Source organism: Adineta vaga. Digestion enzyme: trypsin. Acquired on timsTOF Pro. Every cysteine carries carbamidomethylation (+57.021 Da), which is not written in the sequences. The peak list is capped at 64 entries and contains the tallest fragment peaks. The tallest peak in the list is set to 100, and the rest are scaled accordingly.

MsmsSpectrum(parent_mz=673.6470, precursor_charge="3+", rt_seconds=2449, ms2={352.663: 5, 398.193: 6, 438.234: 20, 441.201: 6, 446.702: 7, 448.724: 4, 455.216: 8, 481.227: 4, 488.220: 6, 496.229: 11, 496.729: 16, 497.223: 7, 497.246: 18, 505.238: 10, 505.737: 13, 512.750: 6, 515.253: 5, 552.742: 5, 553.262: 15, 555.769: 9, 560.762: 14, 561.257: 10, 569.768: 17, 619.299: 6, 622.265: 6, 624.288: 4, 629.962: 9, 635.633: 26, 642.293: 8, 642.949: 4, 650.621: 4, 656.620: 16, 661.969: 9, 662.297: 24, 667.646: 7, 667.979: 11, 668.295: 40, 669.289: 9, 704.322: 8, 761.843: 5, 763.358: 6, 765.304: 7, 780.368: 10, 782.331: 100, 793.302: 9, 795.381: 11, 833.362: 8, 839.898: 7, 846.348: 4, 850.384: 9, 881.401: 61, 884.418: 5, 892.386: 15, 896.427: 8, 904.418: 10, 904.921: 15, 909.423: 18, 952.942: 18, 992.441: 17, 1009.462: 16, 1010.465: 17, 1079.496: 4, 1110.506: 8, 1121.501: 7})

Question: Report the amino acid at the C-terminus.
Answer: Lysine, symbol K.

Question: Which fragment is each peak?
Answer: 438.234 -> y4, 441.201 -> y8++, 446.702 -> b7-NH3++, 455.216 -> b7++, 496.229 -> y9-H2O++, 496.729 -> b8-H2O++, 497.223 -> b8-NH3++, 497.246 -> b4, 505.238 -> y9++, 505.737 -> b8++, 553.262 -> y5, 560.762 -> b9-H2O++, 561.257 -> b9-NH3++, 569.768 -> b9++, 619.299 -> b10++, 635.633 -> y16+++, 642.293 -> int. PWETQ, 667.646 -> p-H2O+++, 667.979 -> p-H2O+++ 13C, 668.295 -> y6, 704.322 -> y12-H2O++, 761.843 -> y13++, 763.358 -> b6-NH3, 765.304 -> y7-NH3, 782.331 -> y7, 795.381 -> int. PERPWE, 839.898 -> y14++, 881.401 -> y8, 892.386 -> b7-NH3, 904.418 -> y15++, 904.921 -> y15++ 13C, 909.423 -> b7, 952.942 -> y16++, 1009.462 -> y9, 1010.465 -> b8, 1110.506 -> y10, 1121.501 -> b9-NH3

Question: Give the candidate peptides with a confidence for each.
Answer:
1. NPERPWETQVNDDGSFK (99%)